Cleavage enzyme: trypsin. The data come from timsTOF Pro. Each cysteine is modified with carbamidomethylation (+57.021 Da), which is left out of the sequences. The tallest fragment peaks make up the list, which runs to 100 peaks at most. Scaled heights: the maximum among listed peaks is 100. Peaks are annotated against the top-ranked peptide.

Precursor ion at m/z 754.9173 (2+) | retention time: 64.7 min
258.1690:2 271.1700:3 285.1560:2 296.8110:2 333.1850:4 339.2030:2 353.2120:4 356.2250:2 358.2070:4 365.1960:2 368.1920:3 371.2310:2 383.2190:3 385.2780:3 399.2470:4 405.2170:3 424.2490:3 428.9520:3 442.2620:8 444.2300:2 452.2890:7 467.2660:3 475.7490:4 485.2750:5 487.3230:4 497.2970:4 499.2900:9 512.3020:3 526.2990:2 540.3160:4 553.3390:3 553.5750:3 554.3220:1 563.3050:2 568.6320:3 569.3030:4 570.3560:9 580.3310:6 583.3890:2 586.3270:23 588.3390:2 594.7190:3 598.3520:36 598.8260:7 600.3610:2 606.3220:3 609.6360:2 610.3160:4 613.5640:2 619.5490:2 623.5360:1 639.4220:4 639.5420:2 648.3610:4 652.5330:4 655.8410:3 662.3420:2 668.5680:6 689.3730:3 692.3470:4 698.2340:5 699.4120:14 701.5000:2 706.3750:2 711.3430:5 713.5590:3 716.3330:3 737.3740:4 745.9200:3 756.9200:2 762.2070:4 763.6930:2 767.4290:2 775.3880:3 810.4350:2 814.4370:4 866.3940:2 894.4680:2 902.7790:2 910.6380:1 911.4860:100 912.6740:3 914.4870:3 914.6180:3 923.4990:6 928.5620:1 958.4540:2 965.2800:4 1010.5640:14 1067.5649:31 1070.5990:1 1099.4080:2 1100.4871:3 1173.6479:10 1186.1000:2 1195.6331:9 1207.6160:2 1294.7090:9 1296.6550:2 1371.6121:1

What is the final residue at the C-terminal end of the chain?
Arginine, R.

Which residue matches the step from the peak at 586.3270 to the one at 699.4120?
The gap equals 113.0850 and corresponds to leucine or isoleucine (L/I), which has a residue mass of 113.0841.

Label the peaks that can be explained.
int VQG 285.16
y3 333.19
b4-H2O 424.25
b4 442.26
b5 499.29
y6-NH3 569.30
a6 570.36
b6-H2O 580.33
y6 586.33
b6 598.35
y14-H2O++ 689.37
y7 699.41
precursor-H2O++ 745.92
b8 810.44
y8 814.44
y9-NH3 894.47
y9 911.49
b9 923.50
y10 1010.56
y11 1067.56
y12 1195.63
y13 1294.71

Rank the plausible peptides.
1. LTVQGVPDIPGVASR [99%]